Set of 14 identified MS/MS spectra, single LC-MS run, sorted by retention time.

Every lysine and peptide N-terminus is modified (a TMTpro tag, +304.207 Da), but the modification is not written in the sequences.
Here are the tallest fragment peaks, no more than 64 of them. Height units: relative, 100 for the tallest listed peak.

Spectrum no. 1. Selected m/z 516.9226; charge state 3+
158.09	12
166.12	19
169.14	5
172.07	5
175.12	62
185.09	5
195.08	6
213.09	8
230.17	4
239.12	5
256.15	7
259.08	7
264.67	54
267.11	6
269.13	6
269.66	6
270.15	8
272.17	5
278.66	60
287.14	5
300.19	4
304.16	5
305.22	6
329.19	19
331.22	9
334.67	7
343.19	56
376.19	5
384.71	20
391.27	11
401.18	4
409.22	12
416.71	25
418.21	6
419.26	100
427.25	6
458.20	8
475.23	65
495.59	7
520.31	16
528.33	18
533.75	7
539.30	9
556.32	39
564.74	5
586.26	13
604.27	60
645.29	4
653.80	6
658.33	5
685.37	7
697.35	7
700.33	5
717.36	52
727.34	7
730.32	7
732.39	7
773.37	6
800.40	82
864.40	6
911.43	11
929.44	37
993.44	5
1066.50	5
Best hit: NHEM(ox)LEGNER 0.99
Calculated monoisotopic mass: 1547.7323 Da | Bond coverage: 9 of 9 | From protein: Glutamate receptor 2 (Gria2, P23819) | Residues: 432-441 | Precursor neutral mass: 1547.746 Da
Peak annotations:
y1-NH3	158.09
internal-GN	172.07
y1	175.12
internal-HE-CO	239.12
internal-HE	267.11
b2-H2O^2+	269.66
b2-NH3^2+	270.15
b2^2+	278.66
y2-NH3	287.14
y2	304.16
whole tag	305.22
b3-NH3^2+	334.67
b3^2+	343.19
a1	391.27
y3-NH3	401.18
b4^2+	416.71
y3	418.21
b1	419.26
y4-NH3	458.20
y4	475.23
p-CH4SO^3+	495.59
a2	528.33
b2-NH3	539.30
b2	556.32
y5-H2O	586.26
y5	604.27
b3	685.37
y6-NH3	700.33
y6	717.36
y7-CH4SO	800.40
y7	864.40
y8-CH4SO	929.44
y8	993.44
y9-CH4SO	1066.50

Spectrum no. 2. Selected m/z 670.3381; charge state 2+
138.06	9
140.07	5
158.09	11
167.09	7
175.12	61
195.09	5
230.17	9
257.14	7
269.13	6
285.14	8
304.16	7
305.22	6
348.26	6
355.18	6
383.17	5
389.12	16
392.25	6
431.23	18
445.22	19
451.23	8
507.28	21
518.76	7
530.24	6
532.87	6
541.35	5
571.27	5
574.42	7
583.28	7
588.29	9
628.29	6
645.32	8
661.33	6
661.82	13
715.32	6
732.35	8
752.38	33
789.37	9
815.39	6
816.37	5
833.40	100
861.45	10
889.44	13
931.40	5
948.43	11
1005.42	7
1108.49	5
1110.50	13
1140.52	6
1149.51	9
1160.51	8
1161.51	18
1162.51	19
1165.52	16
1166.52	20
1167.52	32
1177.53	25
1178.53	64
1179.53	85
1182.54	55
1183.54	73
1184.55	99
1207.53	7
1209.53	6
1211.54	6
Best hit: SDTSGHFER 0.99
Calculated monoisotopic mass: 1338.6489 Da | Bond coverage: 8 of 8 | From protein: Annexin A7 (Anxa7, Q07076) | Residues: 288-296 | Precursor neutral mass: 1338.662 Da
Peak annotations:
y1-NH3	158.09
y1	175.12
y2	304.16
whole tag	305.22
internal-TSGH	383.17
b1	392.25
b6^2+	445.22
y3	451.23
b2	507.28
b7^2+	518.76
y4-NH3	571.27
b8^2+	583.28
y4	588.29
y5-NH3	628.29
y5	645.32
p-H2O^2+	661.33
p-NH3^2+	661.82
y6-NH3	715.32
y6	732.35
b5	752.38
y7-H2O	815.39
y7-NH3	816.37
y7	833.40
a6	861.45
b6	889.44
y8-NH3	931.40
y8	948.43

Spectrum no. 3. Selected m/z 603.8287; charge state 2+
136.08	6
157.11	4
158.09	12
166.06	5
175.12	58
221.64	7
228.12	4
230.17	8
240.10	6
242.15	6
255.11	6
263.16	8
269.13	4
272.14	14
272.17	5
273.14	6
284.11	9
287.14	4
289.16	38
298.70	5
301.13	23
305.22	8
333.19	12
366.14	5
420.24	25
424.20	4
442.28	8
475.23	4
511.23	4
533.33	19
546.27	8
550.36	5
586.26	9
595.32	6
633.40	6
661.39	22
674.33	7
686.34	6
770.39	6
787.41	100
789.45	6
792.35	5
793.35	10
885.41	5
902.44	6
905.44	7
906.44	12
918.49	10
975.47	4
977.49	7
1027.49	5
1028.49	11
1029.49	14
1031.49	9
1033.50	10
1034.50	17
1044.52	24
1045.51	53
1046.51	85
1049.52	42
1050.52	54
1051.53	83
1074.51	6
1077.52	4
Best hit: DLQQENR 0.99
Calculated monoisotopic mass: 1205.6325 Da | Bond coverage: 6 of 6 | From protein: Suppressor of IKBKE 1 (Sike1, Q9CPR7) | Residues: 82-88 | Precursor neutral mass: 1205.643 Da
Peak annotations:
y1-H2O	157.11
y1-NH3	158.09
y1	175.12
y2-NH3	272.14
y2	289.16
whole tag	305.22
b1	420.24
b2	533.33
y4	546.27
p-NH3^2+	595.32
a3	633.40
b3	661.39
y5	674.33
y6-NH3	770.39
y6	787.41
b4	789.45
b5	918.49

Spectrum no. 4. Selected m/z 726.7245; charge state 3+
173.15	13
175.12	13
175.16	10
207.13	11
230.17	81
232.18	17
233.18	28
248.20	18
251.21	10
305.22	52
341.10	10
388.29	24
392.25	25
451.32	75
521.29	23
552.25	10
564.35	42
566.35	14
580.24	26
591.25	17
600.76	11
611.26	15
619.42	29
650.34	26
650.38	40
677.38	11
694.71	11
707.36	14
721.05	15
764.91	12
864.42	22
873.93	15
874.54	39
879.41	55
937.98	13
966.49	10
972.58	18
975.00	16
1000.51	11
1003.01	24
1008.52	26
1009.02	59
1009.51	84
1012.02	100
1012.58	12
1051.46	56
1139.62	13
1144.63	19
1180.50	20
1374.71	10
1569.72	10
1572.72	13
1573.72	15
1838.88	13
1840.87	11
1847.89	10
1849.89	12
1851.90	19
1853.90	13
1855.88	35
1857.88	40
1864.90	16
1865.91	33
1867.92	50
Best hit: SEEGGDGDEKDK 0.99
Calculated monoisotopic mass: 2177.1270 Da | Bond coverage: 9 of 11 | From protein: Plasma membrane calcium-transporting ATPase 1 (Atp2b1, G5E829) | Residues: 338-349 | Precursor neutral mass: 2177.152 Da
Peak annotations:
whole tag	305.22
b1	392.25
y1	451.32
b2	521.29
y4^2+	564.35
y2	566.35
b3	650.34
y6^2+	650.38
internal-DEK	677.38
b4	707.36
p-NH3^3+	721.05
y9^2+	764.91
b11^2+	864.42
b6	879.41
b8	1051.46
b9	1180.50

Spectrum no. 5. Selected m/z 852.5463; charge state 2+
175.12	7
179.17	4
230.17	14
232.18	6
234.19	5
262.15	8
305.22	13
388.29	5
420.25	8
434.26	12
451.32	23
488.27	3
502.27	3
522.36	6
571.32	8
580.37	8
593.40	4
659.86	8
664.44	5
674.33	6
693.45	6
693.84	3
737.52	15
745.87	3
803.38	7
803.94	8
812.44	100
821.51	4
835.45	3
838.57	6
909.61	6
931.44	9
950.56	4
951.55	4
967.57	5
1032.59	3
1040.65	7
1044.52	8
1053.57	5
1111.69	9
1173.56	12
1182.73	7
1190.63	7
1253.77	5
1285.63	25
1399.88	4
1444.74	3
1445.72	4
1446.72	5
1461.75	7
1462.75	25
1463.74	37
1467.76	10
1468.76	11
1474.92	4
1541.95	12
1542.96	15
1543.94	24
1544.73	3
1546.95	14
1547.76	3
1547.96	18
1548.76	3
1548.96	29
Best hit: KTAMAAAK 0.99
Calculated monoisotopic mass: 1703.0585 Da | Bond coverage: 7 of 7 | From protein: Large ribosomal subunit protein eL24 (Rpl24, Q8BP67) | Residues: 124-131 | Precursor neutral mass: 1703.078 Da
Peak annotations:
whole tag	305.22
y1	451.32
y2	522.36
y3	593.40
y4	664.44
b1	737.52
b2	838.57
b3	909.61
y7	967.57
b4	1040.65
b5	1111.69
b6	1182.73
b7	1253.77

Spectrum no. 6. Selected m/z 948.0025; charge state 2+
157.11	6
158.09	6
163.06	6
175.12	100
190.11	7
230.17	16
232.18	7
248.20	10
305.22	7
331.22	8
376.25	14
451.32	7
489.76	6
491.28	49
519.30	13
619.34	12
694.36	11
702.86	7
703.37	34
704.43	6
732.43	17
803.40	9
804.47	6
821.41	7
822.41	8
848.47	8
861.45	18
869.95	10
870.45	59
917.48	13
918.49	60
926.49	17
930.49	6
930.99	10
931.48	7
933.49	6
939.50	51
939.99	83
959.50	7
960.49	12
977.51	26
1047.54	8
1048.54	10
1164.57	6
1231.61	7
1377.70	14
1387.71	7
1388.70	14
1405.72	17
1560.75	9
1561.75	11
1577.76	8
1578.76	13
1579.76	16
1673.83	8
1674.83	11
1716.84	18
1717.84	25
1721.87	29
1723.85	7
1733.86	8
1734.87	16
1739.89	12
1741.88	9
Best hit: ADQLADESLESTRR 0.99
Calculated monoisotopic mass: 1893.9717 Da | Bond coverage: 9 of 13 | From protein: Synaptosomal-associated protein 25 (Snap25, P60879) | Residues: 18-31 | Precursor neutral mass: 1893.990 Da
Peak annotations:
y1-H2O	157.11
y1-NH3	158.09
y1	175.12
whole tag	305.22
y2	331.22
b1	376.25
b2	491.28
y4	519.30
b3	619.34
y12^2+	702.86
a4	704.43
b4	732.43
y7	848.47
b6	918.49
y8-H2O	959.50
y8-NH3	960.49
y8	977.51
b7	1047.54
b7 isotope	1048.54

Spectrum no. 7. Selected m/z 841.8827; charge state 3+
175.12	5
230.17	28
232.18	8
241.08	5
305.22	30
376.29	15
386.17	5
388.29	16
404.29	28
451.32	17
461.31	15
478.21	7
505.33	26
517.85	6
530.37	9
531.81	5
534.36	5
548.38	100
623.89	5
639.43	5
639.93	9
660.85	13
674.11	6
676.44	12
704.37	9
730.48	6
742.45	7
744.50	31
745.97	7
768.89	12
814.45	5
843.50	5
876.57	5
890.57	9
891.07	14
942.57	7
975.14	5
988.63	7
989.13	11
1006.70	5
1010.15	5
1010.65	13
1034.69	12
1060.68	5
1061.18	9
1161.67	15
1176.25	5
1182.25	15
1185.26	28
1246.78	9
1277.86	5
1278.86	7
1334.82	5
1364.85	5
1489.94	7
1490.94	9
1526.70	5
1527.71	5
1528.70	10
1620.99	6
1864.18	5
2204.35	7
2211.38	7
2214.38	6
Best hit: VTPKPDTKPVPK 0.99
Calculated monoisotopic mass: 2522.5942 Da | Bond coverage: 7 of 11 | From protein: Protein piccolo (Pclo, Q9QYX7) | Residues: 800-811 | Precursor neutral mass: 2522.626 Da
Peak annotations:
whole tag	305.22
a1	376.29
b1	404.29
y1	451.32
b2	505.33
b4^2+	517.85
y2-H2O	530.37
y2	548.38
b6^2+	623.89
y6^2+	639.43
internal-TKPV	730.48
internal-PKPD	742.45
y4	744.50
internal-PKPDT	843.50
b8^2+	890.57
b8^2+ isotope	891.07
internal-PDTKPV	942.57
b10^2+	988.63
b10^2+ isotope	989.13
a4	1006.70
y10^2+	1010.15
b4	1034.69
y11^2+	1060.68
y11^2+ isotope	1061.18
b6	1246.78
y6	1277.86
y6 isotope	1278.86
y8	1489.94
y8 isotope	1490.94

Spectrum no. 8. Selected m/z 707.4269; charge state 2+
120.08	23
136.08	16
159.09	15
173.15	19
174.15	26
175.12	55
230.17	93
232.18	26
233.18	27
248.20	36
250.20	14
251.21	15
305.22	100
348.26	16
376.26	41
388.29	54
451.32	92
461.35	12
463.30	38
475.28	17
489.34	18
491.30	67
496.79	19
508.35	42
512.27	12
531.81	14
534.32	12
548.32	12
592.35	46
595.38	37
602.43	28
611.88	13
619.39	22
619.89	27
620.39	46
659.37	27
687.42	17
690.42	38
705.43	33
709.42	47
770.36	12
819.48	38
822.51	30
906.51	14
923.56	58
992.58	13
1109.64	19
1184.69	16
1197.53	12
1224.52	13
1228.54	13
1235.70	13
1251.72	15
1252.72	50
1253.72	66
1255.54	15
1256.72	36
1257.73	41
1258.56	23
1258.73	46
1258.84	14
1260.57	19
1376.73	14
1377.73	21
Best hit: WTLNSGK 0.99
Calculated monoisotopic mass: 1412.8273 Da | Bond coverage: 6 of 6 | From protein: Phostensin (Ppp1r18, Q8BQ30) | Residues: 315-321 | Precursor neutral mass: 1412.839 Da
Peak annotations:
imm(W)	159.09
whole tag	305.22
y1	451.32
a1	463.30
b1	491.30
y2	508.35
b2	592.35
y3	595.38
b3-H2O	687.42
b3	705.43
y4	709.42
b4	819.48
y5	822.51
b5	906.51
y6	923.56

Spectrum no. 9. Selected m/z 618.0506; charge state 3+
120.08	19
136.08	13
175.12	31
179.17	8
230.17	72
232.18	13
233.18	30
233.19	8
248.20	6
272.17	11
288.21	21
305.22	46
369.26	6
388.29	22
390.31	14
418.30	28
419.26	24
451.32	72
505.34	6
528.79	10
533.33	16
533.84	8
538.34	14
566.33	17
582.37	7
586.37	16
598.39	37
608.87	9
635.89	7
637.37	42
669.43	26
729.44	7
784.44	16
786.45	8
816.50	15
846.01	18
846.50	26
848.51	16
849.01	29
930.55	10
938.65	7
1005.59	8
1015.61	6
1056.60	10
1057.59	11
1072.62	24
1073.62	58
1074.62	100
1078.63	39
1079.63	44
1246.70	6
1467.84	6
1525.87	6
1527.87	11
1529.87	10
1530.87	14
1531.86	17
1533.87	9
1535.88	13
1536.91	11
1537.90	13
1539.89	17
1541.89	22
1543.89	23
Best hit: LKSEGFMK 0.90
Calculated monoisotopic mass: 1851.1110 Da | Bond coverage: 5 of 7 | Precursor neutral mass: 1851.130 Da
Peak annotations:
imm(F)	120.08
whole tag	305.22
a1	390.31
b1	418.30
y1	451.32
b4^2+	533.84
y2	582.37
b6^2+	635.89
y3	729.44
y4	786.45

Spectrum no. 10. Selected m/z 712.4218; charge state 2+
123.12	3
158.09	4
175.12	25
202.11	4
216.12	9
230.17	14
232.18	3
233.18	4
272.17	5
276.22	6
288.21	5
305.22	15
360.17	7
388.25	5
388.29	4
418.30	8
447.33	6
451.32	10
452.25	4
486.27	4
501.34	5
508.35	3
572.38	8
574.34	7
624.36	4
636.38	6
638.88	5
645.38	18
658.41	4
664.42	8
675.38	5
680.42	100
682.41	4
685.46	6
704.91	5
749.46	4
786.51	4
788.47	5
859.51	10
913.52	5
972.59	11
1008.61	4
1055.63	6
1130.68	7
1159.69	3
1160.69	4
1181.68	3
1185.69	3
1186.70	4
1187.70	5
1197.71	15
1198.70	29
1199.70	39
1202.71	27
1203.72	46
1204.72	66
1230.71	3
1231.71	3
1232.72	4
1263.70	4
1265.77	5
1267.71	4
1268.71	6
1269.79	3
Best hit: M(ox)LAITANTLR 0.90
Calculated monoisotopic mass: 1422.8189 Da | Bond coverage: 7 of 9 | Precursor neutral mass: 1422.829 Da
Peak annotations:
y1-NH3	158.09
y1	175.12
y2	288.21
whole tag	305.22
b1	452.25
y4-NH3	486.27
b2-CH4SO	501.34
b3-CH4SO	572.38
y5	574.34
b3	636.38
y6	675.38
p-CH4SO^2+	680.42
b4-CH4SO	685.46
b4	749.46
b5-CH4SO	786.51
y7	788.47
y8	859.51
y9	972.59
b9-H2O	1231.71
b9-H2O isotope	1232.72

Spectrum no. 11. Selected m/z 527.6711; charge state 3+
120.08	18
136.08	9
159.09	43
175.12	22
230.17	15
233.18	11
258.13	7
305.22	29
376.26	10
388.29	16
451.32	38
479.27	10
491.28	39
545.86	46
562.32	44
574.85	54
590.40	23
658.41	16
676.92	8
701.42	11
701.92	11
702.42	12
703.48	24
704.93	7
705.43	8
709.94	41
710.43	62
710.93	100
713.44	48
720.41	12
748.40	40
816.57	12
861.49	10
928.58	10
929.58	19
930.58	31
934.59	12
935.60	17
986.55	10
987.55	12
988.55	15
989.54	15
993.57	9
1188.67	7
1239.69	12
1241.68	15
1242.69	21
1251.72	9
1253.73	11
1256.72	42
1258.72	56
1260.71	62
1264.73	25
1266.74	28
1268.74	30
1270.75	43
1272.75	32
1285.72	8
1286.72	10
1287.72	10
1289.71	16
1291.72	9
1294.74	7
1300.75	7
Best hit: ADAWLLRK 0.99
Calculated monoisotopic mass: 1579.9695 Da | Bond coverage: 6 of 7 | From protein: Transmembrane protein 160 (Tmem160, Q9D938) | Residues: 58-65 | Precursor neutral mass: 1579.991 Da
Peak annotations:
imm(W)	159.09
whole tag	305.22
b1	376.26
y1	451.32
b2	491.28
y6^2+	545.86
b3	562.32
y2-NH3	590.40
y3-NH3	703.48
a4	720.41
b4	748.40
y4-NH3	816.57
b5	861.49

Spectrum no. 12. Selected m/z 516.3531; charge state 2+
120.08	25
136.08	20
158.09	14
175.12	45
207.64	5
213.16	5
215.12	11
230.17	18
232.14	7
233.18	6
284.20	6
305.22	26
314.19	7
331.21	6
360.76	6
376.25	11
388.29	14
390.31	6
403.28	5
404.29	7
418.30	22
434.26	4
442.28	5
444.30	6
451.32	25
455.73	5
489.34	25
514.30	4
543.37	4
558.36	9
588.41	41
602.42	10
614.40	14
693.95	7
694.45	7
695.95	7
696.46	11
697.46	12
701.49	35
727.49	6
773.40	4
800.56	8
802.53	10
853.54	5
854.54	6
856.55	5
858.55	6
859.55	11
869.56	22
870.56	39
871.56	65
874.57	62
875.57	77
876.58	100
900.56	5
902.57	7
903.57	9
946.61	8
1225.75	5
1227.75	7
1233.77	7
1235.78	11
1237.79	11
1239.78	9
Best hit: LAVLVGR 0.99
Calculated monoisotopic mass: 1030.6824 Da | Bond coverage: 6 of 6 | From protein: Midasin (Mdn1, A2ANY6) | Residues: 1368-1374 | Precursor neutral mass: 1030.692 Da
Peak annotations:
y1-NH3	158.09
y1	175.12
y2-NH3	215.12
y2	232.14
internal-AVL	284.20
whole tag	305.22
y3-NH3	314.19
y3	331.21
a1	390.31
b1	418.30
y4	444.30
b2	489.34
y5	543.37
b3	588.41
y6	614.40
b4	701.49
b5	800.56

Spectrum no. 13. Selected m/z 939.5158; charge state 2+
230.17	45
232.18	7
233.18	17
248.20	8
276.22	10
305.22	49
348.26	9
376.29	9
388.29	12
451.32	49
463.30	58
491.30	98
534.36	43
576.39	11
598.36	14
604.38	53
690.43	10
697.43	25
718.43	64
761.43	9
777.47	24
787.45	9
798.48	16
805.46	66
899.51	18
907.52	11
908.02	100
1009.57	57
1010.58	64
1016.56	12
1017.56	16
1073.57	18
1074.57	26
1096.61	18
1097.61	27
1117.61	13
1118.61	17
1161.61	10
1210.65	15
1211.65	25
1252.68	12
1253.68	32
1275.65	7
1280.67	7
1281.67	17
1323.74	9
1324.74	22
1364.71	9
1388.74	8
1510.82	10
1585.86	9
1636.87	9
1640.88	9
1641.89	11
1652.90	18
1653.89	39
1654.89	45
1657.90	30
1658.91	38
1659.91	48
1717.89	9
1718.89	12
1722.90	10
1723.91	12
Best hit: WLNSPNTYM(ox)K 0.99
Calculated monoisotopic mass: 1877.0003 Da | Bond coverage: 8 of 9 | From protein: Gamma-adducin (Add3, Q9QYB5) | Residues: 439-448 | Precursor neutral mass: 1877.017 Da
Peak annotations:
whole tag	305.22
y1	451.32
a1	463.30
b1	491.30
y2-CH4SO	534.36
a2	576.39
y2	598.36
b2	604.38
a3	690.43
y3-CH4SO	697.43
b3	718.43
y3	761.43
a4	777.47
b4-H2O	787.45
y4-CH4SO	798.48
b4	805.46
p-CH4SO^2+	907.52
y6-CH4SO	1009.57
y6-CH4SO isotope	1010.58
b6	1016.56
y6	1073.57
y7-CH4SO	1096.61
b7	1117.61
b7 isotope	1118.61
y8-CH4SO	1210.65
a8	1252.68
b8	1280.67
y9-CH4SO	1323.74

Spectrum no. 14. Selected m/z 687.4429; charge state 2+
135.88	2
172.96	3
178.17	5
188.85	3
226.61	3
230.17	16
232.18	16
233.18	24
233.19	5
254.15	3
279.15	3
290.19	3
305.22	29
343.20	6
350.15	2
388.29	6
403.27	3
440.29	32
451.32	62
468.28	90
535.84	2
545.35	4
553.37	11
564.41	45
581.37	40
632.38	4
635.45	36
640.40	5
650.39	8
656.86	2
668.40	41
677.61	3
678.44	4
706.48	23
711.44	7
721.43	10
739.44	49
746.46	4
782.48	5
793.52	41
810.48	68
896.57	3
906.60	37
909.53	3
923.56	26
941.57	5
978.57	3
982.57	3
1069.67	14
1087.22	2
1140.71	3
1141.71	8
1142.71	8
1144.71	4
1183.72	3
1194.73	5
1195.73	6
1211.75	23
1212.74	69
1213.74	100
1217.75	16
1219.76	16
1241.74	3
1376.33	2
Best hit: YLSAALK 0.99
Calculated monoisotopic mass: 1372.8575 Da | Bond coverage: 6 of 6 | From protein: BAR/IMD domain-containing adapter protein 2 (Baiap2, Q8BKX1) | Residues: 115-121 | Precursor neutral mass: 1372.871 Da
Peak annotations:
whole tag	305.22
internal-LSAA	343.20
a1	440.29
y1	451.32
b1	468.28
a2	553.37
y2	564.41
b2	581.37
y3	635.45
a3	640.40
b3-H2O	650.39
b3	668.40
p-H2O^2+	678.44
y4	706.48
a4	711.44
b4-H2O	721.43
b4	739.44
a5	782.48
y5	793.52
b5	810.48
y6	906.60
b6	923.56

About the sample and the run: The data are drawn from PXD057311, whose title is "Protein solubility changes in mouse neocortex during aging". Source organism: Mus musculus. Neocortex tissue fractions run on short gels, in-gel trypsin digestion, TMT 18-plex labelling, pooling, basic pH reverse phase fractionation, nano C18 LC-MS/MS (90 min gradient) in data-dependent HCD mode on an Orbitrap. Sample conditions: run type: fraction series; material: neocortex; fraction: basic pH fraction 30. The proteins had been digested by trypsin. Instrument: Orbitrap Exploris 480, HCD.